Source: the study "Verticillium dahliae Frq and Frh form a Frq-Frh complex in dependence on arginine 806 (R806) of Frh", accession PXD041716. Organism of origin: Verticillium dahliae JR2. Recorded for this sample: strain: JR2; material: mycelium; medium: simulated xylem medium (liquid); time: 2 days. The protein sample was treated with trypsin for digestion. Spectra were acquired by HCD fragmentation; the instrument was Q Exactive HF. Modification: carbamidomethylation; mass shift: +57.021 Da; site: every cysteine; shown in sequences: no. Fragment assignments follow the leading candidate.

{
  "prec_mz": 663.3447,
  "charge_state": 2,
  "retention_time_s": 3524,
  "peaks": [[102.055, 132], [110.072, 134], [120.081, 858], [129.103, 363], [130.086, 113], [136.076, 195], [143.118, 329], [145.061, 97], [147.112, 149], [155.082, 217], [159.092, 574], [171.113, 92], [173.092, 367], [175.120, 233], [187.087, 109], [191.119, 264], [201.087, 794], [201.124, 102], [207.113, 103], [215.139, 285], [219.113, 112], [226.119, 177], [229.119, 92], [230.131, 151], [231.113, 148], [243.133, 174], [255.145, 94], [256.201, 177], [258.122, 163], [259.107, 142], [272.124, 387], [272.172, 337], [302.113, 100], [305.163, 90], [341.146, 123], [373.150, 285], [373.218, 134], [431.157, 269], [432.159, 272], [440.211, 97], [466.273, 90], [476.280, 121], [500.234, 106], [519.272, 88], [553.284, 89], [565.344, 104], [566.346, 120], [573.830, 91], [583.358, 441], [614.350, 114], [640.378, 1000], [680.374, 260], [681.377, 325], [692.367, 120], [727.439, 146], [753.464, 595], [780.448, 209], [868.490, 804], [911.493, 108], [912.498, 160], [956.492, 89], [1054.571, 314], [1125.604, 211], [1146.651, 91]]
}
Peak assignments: y1+ = 175.120, y2+ = 272.172, y3+ = 373.218, y5+ = 583.358, y6+ = 640.378, y7+ = 753.464, y8+ = 868.490, y9+ = 1054.571, y10+ = 1125.604, b2+ = 201.087, b3+ = 272.124, y2-NH3+ = 255.145, y5-H2O+ = 565.344, y9-NH3++ = 519.272, a2+ = 173.092, LG-CO internal = 143.118, GP internal = 155.082, LG internal = 171.113, DL-CO internal = 201.124, LT internal = 215.139, DL internal = 229.119, AW-CO internal = 230.131, AW internal = 258.122, WD internal = 302.113, AWD internal = 373.150, imm E = 102.055, imm W = 159.092
Top hit: AEAWDLGPLTPR
Certainty: very high
Other possibilities: none
PTMs: none; Elemental formula: C60H92N16O18; Calculated monoisotopic mass: 1324.6776 Da; Share of listed intensity explained: 57%; Cleavages seen: 9 of 11; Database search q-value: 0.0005; Protein match: KOW domain-containing protein (BJF96_g310, A0A366P4A3); Organism: Verticillium dahliae; Order not fixed by the main ion series: A1-E2, P8-L9